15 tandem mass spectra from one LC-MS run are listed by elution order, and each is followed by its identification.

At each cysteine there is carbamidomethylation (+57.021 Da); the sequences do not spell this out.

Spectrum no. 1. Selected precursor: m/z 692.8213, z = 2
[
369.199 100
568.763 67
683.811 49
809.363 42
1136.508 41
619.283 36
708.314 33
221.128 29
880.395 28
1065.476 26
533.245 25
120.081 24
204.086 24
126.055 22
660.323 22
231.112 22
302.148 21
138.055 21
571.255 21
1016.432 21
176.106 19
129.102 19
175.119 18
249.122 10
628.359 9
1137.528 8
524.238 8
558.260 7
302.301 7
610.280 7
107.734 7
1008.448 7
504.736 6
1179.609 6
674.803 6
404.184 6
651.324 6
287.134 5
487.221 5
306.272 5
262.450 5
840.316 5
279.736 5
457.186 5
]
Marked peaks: y1+ +R (175.119) | y3+ +HG (369.199) | y5+ +SD (571.255) | y6+ +H (708.314) | y7+ +T (809.363) | y8+ +A (880.395) | y10+ +GA (1008.448) | y10++ (504.736) | y11+ +G (1065.476) | y11++ (533.245) | y12+ +A (1136.508) | y12++ (568.763) | y13++ +T (619.283) | b2+ +FT (249.122) | b11+ (1016.432) | y11-H2O++ (524.238) | y13-H2O++ (610.280) | b2-H2O+ (231.112) | b3-H2O+ (302.148) | b6-H2O+ (487.221) | b7-H2O+ (558.260) | a2+ (221.128) | parent-H2O++ (683.811) | int. TAGG (287.134) | imm(F) (120.081)
Candidate peptides:
1) FTAGGAATHSDHGR - 99%
Mass error: +0.1 ppm
Observed mass: 1383.628 Da

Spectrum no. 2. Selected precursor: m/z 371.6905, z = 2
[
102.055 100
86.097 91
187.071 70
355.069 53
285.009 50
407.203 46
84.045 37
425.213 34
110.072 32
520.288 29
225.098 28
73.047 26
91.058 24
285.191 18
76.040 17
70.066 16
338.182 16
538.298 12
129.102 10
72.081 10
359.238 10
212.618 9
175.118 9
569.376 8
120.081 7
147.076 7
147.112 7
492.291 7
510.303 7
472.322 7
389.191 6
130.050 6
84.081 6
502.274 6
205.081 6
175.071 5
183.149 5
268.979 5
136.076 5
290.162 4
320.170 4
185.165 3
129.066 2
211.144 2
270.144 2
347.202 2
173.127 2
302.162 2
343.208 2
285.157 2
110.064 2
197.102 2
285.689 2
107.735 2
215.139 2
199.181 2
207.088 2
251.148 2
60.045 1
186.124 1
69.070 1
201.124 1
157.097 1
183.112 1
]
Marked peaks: y1+ +G (76.040) | y2+ +E (205.081) | b2+ +HS (225.098) | b3+ +I (338.182) | b4+ +S (425.213) | b5+ +I (538.298) | y2-H2O+ (187.071) | b2-H2O+ (207.088) | b3-H2O+ (320.170) | b4-H2O+ (407.203) | b5-H2O+ (520.288) | a2+ (197.102) | a5+ (510.303) | int. SI-CO (173.127) | int. SI-H2O (183.112) | int. SI (201.124) | imm(S) (60.045) | imm(E-H2O) (84.045) | imm(L/I) (86.097) | imm(E) (102.055) | imm(H) (110.072)
Candidate peptides:
1) HSISIEG - 95%
Mass error: +1.0 ppm
Observed mass: 741.366 Da

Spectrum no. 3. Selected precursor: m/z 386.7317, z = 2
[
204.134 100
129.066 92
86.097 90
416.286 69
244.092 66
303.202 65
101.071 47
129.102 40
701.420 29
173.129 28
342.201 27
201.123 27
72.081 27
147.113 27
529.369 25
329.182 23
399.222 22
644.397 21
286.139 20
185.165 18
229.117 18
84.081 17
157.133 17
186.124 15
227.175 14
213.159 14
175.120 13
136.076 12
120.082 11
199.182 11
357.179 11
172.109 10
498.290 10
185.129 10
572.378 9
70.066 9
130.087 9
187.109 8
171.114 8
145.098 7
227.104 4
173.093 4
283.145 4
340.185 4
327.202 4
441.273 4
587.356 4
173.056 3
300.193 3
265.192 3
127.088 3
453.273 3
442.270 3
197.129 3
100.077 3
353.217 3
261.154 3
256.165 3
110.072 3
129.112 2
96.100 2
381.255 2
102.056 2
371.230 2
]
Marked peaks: y1+ +K (147.113) | y2+ +G (204.134) | y3+ +V (303.202) | y4+ +L (416.286) | y5+ +I (529.369) | y5++ (265.192) | y6+ +D (644.397) | y7+ +G (701.420) | b2+ +AG (129.066) | b3+ +D (244.092) | b4+ +I (357.179) | y1-H2O+ (129.102) | y1-NH3+ (130.087) | y2-H2O+ (186.124) | y2-NH3+ (187.109) | a2+ (101.071) | a4+ (329.182) | int. GD (173.056) | int. LV-CO (185.165) | int. IL-CO (199.182) | int. DI-CO (201.123) | int. LV (213.159) | int. IL (227.175) | int. DI (229.117) | int. GDI (286.139) | int. DIL (342.201) | int. GDIL (399.222) | int. DILV (441.273) | imm(V) (72.081) | imm(K-NH3) (84.081) | imm(L/I) (86.097)
Candidate peptides:
1) AGDILVGK - 99%
Mass error: -0.3 ppm
Observed mass: 771.449 Da

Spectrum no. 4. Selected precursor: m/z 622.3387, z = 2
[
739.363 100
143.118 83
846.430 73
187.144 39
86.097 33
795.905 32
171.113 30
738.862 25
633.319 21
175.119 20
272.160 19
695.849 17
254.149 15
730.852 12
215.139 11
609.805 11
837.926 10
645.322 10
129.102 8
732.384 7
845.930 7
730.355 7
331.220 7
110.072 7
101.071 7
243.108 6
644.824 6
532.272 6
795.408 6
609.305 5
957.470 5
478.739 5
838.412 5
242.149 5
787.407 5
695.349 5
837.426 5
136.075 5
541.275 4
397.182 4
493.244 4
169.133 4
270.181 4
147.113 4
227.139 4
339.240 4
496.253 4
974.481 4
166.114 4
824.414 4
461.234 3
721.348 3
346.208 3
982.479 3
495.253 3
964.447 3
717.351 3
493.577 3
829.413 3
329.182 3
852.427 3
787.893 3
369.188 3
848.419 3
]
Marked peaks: y1+ +K (147.113) | y3+ +QA (346.208) | y4+ +D (461.234) | y5+ +A (532.272) | y6+ +T (633.319) | y7+ +V (732.384) | y8+ +N (846.430) | y9+ +Q (974.481) | b3+ +VGL (270.181) | y3-NH3+ (329.182) | y9-NH3+ (957.470) | y9-H2O++ (478.739) | b5-NH3+ (495.253) | a2+ (129.102) | int. VTA-H2O (254.149) | int. VTA (272.160) | imm(L/I) (86.097) | imm(Q) (101.071)
Candidate peptides:
1) VGLQNVTADQAK - 99%
Mass error: +4.8 ppm
Observed mass: 1242.663 Da

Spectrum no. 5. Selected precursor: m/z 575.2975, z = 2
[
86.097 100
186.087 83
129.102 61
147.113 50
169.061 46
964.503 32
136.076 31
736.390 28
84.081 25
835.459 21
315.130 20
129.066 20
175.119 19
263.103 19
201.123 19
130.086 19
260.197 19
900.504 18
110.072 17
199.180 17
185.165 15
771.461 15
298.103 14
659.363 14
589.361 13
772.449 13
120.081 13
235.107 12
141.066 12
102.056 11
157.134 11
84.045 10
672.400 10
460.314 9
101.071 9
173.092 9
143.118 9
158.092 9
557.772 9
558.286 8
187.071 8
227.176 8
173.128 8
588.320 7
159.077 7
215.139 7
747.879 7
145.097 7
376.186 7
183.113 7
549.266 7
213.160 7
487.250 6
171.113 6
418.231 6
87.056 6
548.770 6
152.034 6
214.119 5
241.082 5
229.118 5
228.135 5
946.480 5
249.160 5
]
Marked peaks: y1+ +K (147.113) | y2+ +L (260.197) | y4+ +SI (460.314) | y5+ +E (589.361) | y6+ +M[Oxidation] (736.390) | y7+ +V (835.459) | y7++ (418.231) | y8+ +E (964.503) | b2+ +GQ (186.087) | b3+ +E (315.130) | y1-H2O+ (129.102) | y1-NH3+ (130.086) | y7-CH4SO+ (771.461) | y8-CH4SO+ (900.504) | b2-NH3+ (169.061) | b3-NH3+ (298.103) | a2+ (158.092) | int. SI-CO (173.128) | int. SI-H2O (183.113) | int. IL-CO (199.180) | int. SI (201.123) | int. IL (227.176) | int. EV (229.118) | imm(E-H2O) (84.045) | imm(K-NH3) (84.081) | imm(L/I) (86.097) | imm(Q) (101.071) | imm(E) (102.056)
Candidate peptides:
1) GQEVM[Oxidation]ESILK - 99%
Mass error: +5.0 ppm
Observed mass: 1148.580 Da

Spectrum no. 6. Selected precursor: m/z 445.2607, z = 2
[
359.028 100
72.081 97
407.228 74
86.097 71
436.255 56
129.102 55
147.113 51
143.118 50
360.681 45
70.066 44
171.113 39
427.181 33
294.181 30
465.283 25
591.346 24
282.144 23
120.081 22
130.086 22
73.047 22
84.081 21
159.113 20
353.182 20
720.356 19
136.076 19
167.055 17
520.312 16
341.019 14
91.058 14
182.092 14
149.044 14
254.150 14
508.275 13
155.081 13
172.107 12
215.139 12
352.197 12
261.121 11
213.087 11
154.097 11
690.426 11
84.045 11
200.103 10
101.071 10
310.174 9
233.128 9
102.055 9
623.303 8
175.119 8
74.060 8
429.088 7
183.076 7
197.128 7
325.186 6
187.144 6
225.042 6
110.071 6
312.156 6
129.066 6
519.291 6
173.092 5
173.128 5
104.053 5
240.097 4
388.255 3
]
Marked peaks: y1+ +K (147.113) | y2+ +Y (310.174) | y3+ +P (407.228) | y4+ +L (520.312) | y5+ +A (591.346) | y6+ +V (690.426) | b2+ +QA (200.103) | y1-H2O+ (129.102) | y1-NH3+ (130.086) | b2-H2O+ (182.092) | b2-NH3+ (183.076) | b3-NH3+ (282.144) | b4-H2O+ (352.197) | b4-NH3+ (353.182) | b5-H2O+ (465.283) | a1+ (101.071) | a2+ (172.107) | parent-H2O++ (436.255) | int. AV-CO (143.118) | int. AV (171.113) | int. PY-CO (233.128) | int. PY (261.121) | imm(P) (70.066) | imm(V) (72.081) | imm(Q-NH3) (84.045) | imm(K-NH3) (84.081) | imm(L/I) (86.097) | imm(Y) (136.076)
Candidate peptides:
1) QAVALPYK - 99%
Mass error: -0.1 ppm
Taxon: Homo sapiens
Observed mass: 888.507 Da

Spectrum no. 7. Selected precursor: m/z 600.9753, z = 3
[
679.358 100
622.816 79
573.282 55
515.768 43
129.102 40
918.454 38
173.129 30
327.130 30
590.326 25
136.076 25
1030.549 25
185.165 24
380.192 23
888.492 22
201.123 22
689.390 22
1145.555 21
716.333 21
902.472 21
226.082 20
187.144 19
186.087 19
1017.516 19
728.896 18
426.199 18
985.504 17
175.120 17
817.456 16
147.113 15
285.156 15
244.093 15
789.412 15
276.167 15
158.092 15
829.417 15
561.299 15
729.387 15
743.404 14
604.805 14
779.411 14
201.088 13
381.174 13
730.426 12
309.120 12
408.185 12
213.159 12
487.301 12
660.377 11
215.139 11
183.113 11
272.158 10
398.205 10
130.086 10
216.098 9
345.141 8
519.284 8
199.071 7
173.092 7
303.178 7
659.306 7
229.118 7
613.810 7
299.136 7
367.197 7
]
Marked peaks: y1+ +R (175.120) | y3+ +AG (303.178) | y5+ +AI (487.301) | y7+ +KD (730.426) | y9+ +GD (902.472) | y11++ +GA (515.768) | y12+ +D (1145.555) | y12++ (573.282) | y13++ +V (622.816) | y14++ +I (679.358) | y15++ +V (728.896) | y16++ +T (779.411) | b2+ +EN (244.093) | b3+ +T (345.141) | y1-NH3+ (158.092) | y13-H2O++ (613.810) | b2-H2O+ (226.082) | b3-H2O+ (327.130) | b4-H2O+ (426.199) | a2+ (216.098) | int. TV-CO (173.129) | int. TV-H2O (183.113) | int. VI-CO (185.165) | int. TV (201.123) | int. VI (213.159)
Candidate peptides:
1) ENTVIVDGAGDKDAIAGR - 99%
Mass error: +1.5 ppm
Observed mass: 1799.904 Da
Another precursor seems to contribute: NAVEEVGIDTR, 2+, precursor 601.80. Ions: b2+ (186.087) | y2+ (276.167) | b3+ (285.156) | y5+ (561.299) | y7+ (789.412) | y8+ (918.454) | y9+ (1017.516)

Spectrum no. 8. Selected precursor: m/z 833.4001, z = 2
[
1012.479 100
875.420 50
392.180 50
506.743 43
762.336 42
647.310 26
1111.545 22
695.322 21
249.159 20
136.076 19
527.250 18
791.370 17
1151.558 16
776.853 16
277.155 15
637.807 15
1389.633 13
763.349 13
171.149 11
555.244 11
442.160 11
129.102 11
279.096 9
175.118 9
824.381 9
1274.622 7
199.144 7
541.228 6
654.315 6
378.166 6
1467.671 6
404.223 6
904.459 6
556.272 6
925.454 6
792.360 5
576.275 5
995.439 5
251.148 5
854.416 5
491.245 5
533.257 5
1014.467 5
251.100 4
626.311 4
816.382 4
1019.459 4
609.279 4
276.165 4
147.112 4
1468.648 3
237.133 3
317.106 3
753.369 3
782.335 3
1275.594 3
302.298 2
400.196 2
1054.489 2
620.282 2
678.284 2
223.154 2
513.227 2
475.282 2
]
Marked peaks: y1+ +K (147.112) | y4+ +TLN (475.282) | y6+ +YD (753.369) | y7+ +T (854.416) | y8+ +A (925.454) | y9+ +E (1054.489) | y10+ +P (1151.558) | y10++ (576.275) | y13+ +SDN (1467.671) | b2+ +VV (199.144) | y1-H2O+ (129.102) | a2+ (171.149) | parent-H2O++ (824.381) | imm(Y) (136.076)
Candidate peptides:
1) VVSDNPEATYDTLNK - 90%
Mass error: -2.2 ppm
Observed mass: 1664.786 Da

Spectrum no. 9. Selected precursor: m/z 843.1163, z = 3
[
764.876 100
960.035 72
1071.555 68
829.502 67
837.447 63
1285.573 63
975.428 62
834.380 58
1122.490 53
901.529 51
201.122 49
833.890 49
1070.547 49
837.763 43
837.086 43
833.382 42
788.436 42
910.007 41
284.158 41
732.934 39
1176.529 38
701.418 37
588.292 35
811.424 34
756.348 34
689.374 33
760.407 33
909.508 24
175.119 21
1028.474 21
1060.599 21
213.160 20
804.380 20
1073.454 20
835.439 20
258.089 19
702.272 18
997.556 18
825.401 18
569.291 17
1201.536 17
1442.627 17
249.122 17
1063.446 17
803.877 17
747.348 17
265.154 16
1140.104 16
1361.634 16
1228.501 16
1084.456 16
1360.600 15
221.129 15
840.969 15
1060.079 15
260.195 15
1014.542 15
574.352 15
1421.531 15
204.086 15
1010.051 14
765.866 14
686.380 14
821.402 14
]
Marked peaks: y6+ (701.418) | y7+ +Q (829.502) | y13++ (732.934) | y15++ +TD (840.969) | y16++ +H (909.508) | y17++ +T (960.035) | y19++ +TV (1060.079) | y20++ +C (1140.104) | y20+++ (760.407) | b2+ +FT (249.122) | b9+ (1063.446) | b10+ +L (1176.529) | b12+ +PS (1360.600) | a2+ (221.129) | parent-NH3+++ (837.447) | y16++ isotope (910.007)
Candidate peptides:
1) FTCTVTHTDLPSPLKQTISRPK - 90%
Mass error: +0.2 ppm
Observed mass: 2526.327 Da

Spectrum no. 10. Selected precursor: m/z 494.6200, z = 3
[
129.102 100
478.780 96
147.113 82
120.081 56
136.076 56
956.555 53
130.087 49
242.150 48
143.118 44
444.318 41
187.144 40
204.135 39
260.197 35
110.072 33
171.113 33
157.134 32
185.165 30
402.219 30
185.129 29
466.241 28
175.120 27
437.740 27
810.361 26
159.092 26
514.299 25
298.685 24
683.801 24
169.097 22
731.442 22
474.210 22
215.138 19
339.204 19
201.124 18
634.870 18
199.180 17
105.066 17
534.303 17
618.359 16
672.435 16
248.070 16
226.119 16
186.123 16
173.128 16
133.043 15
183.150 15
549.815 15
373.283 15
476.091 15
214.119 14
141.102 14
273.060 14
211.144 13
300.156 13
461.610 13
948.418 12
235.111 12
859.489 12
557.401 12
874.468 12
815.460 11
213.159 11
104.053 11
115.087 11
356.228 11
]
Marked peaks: y1+ +R (175.120) | y5+ (618.359) | y6+ +L (731.442) | y8+ +PQ (956.555) | y8++ (478.780) | y9++ +A (514.299) | y10++ +A (549.815) | y12++ +GL (634.870) | b3+ +GGV (214.119) | a3+ (186.123)
Candidate peptides:
1) GGVGLAAPQLDISKR - 99%
Mass error: +1.3 ppm
Observed mass: 1480.838 Da

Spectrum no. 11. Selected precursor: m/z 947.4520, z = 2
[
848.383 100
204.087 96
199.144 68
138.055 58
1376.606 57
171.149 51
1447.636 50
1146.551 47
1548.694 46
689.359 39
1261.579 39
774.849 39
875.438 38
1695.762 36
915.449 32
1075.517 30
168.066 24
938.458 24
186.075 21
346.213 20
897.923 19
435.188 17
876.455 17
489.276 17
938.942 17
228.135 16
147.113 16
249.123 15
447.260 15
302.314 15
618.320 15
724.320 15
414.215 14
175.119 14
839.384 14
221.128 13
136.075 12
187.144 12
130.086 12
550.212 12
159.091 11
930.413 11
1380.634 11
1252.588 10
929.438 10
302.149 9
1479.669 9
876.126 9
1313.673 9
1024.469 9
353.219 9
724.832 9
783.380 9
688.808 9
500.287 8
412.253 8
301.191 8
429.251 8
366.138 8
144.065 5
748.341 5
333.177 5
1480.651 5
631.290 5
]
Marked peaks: y1+ +K (147.113) | y3+ +GE (333.177) | y4+ +R (489.276) | y5+ +E (618.320) | y6+ +A (689.359) | y7+ +W (875.438) | y9+ +EA (1075.517) | y10+ +A (1146.551) | y11+ +D (1261.579) | y11++ (631.290) | y12+ +D (1376.606) | y12++ (688.808) | y13+ +A (1447.636) | y13++ (724.320) | y14+ +T (1548.694) | y14++ (774.849) | y15+ +F (1695.762) | y15++ (848.383) | y16++ +V (897.923) | b2+ +VV (199.144) | b3+ +F (346.213) | b4+ +T (447.260) | y1-NH3+ (130.086) | y15-H2O++ (839.384) | b4-H2O+ (429.251) | b5-H2O+ (500.287) | b9-H2O+ (930.413) | a2+ (171.149) | parent-NH3++ (938.942) | int. FT-CO (221.128) | int. FT (249.123) | int. FTAD (435.188) | imm(W) (159.091)
Candidate peptides:
1) VVFTADDAEAWAERGEK - 99%
Mass error: -0.5 ppm
Observed mass: 1892.889 Da

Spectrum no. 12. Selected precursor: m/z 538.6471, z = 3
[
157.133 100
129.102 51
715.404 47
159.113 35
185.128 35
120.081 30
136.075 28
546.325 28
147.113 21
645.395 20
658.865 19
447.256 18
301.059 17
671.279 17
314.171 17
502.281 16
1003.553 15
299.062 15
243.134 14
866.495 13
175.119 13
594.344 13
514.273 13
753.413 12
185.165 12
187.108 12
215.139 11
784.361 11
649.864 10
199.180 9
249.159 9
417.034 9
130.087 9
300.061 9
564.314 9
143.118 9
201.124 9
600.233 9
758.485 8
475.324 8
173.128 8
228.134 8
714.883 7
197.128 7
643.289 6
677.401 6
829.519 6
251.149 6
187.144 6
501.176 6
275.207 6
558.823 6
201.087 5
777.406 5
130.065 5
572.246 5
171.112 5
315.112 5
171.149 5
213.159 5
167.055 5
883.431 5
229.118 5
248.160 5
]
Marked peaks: y1+ +K (147.113) | y2+ +K (275.207) | y4+ +SL (475.324) | y6+ +YD (753.413) | y7+ +I (866.495) | y8+ +H (1003.553) | y8++ (502.281) | y9++ +I (558.823) | y10++ +A (594.344) | y11++ +E (658.865) | y12++ +I (715.404) | b2+ +AI (185.128) | y1-H2O+ (129.102) | y1-NH3+ (130.087) | y11-H2O++ (649.864) | a2+ (157.133) | int. IEA (314.171) | imm(Y) (136.075)
Candidate peptides:
1) AIIEAIHIYDSLKK - 99%
Mass error: +0.4 ppm
Observed mass: 1612.919 Da

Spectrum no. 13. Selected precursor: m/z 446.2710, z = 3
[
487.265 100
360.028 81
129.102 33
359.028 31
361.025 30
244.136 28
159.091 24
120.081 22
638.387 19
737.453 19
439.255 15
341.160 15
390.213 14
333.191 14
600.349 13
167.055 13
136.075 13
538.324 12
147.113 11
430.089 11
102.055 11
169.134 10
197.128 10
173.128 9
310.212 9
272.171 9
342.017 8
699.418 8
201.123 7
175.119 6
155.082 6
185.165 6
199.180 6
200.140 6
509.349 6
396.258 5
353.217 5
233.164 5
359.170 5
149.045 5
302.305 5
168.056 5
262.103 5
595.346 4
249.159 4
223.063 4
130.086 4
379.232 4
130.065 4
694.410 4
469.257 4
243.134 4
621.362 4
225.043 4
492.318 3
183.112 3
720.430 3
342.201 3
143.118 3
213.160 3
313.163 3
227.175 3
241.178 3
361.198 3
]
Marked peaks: y1+ +K (147.113) | y2+ +W (333.191) | y3+ +G (390.213) | y4+ +P (487.265) | y4++ (244.136) | y5+ +L (600.349) | y6+ +V (699.418) | b2+ +AK (200.140) | b4+ +PV (396.258) | b5+ +L (509.349) | b6+ +E (638.387) | b7+ +V (737.453) | y1-H2O+ (129.102) | y1-NH3+ (130.086) | y4-H2O+ (469.257) | b2-NH3+ (183.112) | b4-NH3+ (379.232) | b5-NH3+ (492.318) | b6-NH3+ (621.362) | b7-NH3+ (720.430) | int. PVL (310.212) | int. PGW (341.160) | int. VLE (342.201) | int. PVLE (439.255) | int. PVLEV (538.324) | imm(E) (102.055) | imm(W) (159.091)
Candidate peptides:
1) AKPVLEVLPGWK - 99%
Mass error: -0.2 ppm
Observed mass: 1335.791 Da

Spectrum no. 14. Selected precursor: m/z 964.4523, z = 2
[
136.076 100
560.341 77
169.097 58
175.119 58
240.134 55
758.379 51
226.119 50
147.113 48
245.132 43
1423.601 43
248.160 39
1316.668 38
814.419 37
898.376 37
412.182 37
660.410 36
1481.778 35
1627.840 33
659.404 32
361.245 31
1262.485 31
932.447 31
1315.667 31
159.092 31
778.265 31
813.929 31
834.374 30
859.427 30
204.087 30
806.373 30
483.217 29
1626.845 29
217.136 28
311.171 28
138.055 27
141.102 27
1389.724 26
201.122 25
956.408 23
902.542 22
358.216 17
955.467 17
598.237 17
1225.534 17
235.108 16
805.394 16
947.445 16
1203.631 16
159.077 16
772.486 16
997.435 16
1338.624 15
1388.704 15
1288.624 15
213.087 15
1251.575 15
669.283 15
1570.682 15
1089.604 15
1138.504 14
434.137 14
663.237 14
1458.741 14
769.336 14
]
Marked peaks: y1+ +R (175.119) | y7+ (758.379) | y8+ +T (859.427) | y13+ (1423.601) | y14+ +F (1570.682) | b2+ +IM (245.132) | b3+ +I (358.216) | y9-H2O+ (955.467) | a2+ (217.136) | imm(Y) (136.076)
Candidate peptides:
1) IMIFGDDYNTPDGTNVR - 90%
Mass error: +6.2 ppm
Observed mass: 1926.890 Da

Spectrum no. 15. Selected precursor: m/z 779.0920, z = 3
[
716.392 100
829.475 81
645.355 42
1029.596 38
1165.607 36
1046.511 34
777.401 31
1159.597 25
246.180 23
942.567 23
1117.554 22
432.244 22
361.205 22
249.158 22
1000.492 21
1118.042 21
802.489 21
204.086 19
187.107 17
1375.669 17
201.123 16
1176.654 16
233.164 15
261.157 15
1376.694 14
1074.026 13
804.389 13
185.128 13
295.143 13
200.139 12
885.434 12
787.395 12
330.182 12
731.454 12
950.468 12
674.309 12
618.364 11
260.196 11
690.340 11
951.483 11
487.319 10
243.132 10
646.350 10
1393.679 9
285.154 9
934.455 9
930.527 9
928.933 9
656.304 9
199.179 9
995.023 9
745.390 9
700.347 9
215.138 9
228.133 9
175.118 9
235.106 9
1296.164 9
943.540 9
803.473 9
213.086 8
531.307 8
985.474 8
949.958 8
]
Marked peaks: y2+ +VK (246.180) | y3+ +D (361.205) | y4+ +A (432.244) | y5+ +V (531.307) | y6+ +N (645.355) | y7+ +A (716.392) | y8+ +L (829.475) | y9+ +L (942.567) | y10+ +S (1029.596) | y11+ +F (1176.654) | b2+ +AK (200.139) | b6+ (690.340) | b7+ +N (804.389) | b9+ +LE (1046.511) | b10+ +L (1159.597) | b12+ +FS (1393.679) | b12-H2O+ (1375.669) | b13-NH3++ (745.390) | int. LA (185.128) | int. SL (201.123) | int. LE-CO (215.138) | int. NL (228.133) | int. FI-CO (233.164) | int. FS (235.106) | int. LE (243.132) | int. FI (261.157) | int. ANV (285.154)
Candidate peptides:
1) AKDFIDNLELFSLLANVADVK - 99%
Mass error: +3.0 ppm
Observed mass: 2334.254 Da

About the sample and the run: Enzyme: trypsin.